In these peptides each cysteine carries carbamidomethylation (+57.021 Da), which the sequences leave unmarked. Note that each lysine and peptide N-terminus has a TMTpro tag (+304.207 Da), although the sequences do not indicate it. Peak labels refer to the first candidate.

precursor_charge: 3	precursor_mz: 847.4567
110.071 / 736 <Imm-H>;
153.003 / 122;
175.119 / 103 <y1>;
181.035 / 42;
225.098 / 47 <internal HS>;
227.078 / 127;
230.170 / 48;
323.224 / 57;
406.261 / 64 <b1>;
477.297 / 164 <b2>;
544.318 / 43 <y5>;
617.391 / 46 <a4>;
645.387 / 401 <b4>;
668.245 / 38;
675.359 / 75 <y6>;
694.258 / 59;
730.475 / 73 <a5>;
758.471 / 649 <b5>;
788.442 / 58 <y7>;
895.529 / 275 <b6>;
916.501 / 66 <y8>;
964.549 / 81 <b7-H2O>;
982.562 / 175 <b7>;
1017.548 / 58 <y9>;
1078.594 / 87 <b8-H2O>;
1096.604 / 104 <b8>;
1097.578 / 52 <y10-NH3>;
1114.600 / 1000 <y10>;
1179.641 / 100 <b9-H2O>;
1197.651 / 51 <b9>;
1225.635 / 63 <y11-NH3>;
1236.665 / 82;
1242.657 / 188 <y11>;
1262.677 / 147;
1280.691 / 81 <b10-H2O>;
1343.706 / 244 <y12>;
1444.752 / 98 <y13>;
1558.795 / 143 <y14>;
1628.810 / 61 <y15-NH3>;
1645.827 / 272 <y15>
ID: TAPALHSNTTQPTQLMANAIR
Estimated confidence: 0.99
Also possible: -
Mods: only the fixed ones
Molecular formula: C102[13C]7H183N31[15N]2O34S
Error: -0.7 ppm
Backbone bonds with an ion: 16 of 20

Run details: Protease used: trypsin. Run on Orbitrap Exploris 480. Fragments with a clear isotope pattern were recalculated as singly charged ions.